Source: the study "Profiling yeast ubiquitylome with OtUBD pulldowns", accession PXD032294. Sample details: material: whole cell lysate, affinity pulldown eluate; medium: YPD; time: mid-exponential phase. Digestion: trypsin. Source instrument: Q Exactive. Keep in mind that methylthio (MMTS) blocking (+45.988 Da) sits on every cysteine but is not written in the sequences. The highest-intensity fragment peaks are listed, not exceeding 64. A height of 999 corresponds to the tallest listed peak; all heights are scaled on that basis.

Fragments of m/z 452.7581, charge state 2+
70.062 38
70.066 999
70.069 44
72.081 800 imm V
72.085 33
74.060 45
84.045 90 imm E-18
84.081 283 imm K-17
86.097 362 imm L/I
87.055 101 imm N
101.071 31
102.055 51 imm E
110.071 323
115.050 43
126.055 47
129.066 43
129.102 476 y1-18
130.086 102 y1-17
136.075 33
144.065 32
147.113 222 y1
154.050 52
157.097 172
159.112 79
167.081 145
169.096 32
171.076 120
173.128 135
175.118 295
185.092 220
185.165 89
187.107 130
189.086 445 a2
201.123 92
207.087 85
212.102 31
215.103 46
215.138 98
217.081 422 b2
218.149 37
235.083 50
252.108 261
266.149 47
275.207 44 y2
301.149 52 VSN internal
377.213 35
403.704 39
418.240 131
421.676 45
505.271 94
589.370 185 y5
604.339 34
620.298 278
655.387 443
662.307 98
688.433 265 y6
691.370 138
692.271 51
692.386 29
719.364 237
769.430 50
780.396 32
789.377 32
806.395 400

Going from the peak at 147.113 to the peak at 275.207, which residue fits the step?
For a gap of 128.094, the match is lysine (K), with residue mass 128.095.

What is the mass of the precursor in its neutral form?
Result 903.502 Da; calc: (m/z − 1.00728) × 2.

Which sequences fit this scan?
* SEVSNLKK (95%)

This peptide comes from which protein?
E3 ubiquitin-protein ligase BRE1 (BRE1, Q07457), residues 293 to 300.

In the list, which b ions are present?
b2.

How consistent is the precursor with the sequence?
The theoretical m/z is 452.7585, which gives an error of -1.0 ppm.